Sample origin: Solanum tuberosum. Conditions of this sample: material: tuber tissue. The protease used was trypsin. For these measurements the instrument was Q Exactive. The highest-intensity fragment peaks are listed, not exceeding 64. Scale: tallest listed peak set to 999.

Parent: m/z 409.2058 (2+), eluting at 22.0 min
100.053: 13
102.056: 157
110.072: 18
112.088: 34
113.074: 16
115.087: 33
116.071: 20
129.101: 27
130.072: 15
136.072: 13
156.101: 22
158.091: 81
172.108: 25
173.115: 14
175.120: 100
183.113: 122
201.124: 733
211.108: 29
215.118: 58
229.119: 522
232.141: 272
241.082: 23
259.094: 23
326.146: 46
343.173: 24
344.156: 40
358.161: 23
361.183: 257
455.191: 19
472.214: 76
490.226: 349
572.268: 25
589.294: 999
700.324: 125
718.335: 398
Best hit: VEVEEGR
Est. probability: 0.99
Elemental formula: C33H56N10O14
Mass error: -0.9 ppm
Explained intensity: 90%
Precursor neutral mass: 816.397 Da
Order not fixed by the main ion series: none
Marked peaks:
100.053: 13 n/a
102.056: 157 imm E
110.072: 18 n/a
112.088: 34 imm R-NH3
113.074: 16 n/a
115.087: 33 n/a
116.071: 20 n/a
129.101: 27 n/a
130.072: 15 n/a
136.072: 13 n/a
156.101: 22 n/a
158.091: 81 y1-NH3
172.108: 25 n/a
173.115: 14 n/a
175.120: 100 y1
183.113: 122 n/a
201.124: 733 a2
211.108: 29 b2-H2O
215.118: 58 n/a
229.119: 522 b2
232.141: 272 y2
241.082: 23 internal EE-H2O
259.094: 23 internal EE
326.146: 46 n/a
343.173: 24 y3-H2O
344.156: 40 y3-NH3
358.161: 23 internal EVE
361.183: 257 y3
455.191: 19 n/a
472.214: 76 y4-H2O
490.226: 349 y4
572.268: 25 y5-NH3
589.294: 999 y5
700.324: 125 y6-H2O
718.335: 398 y6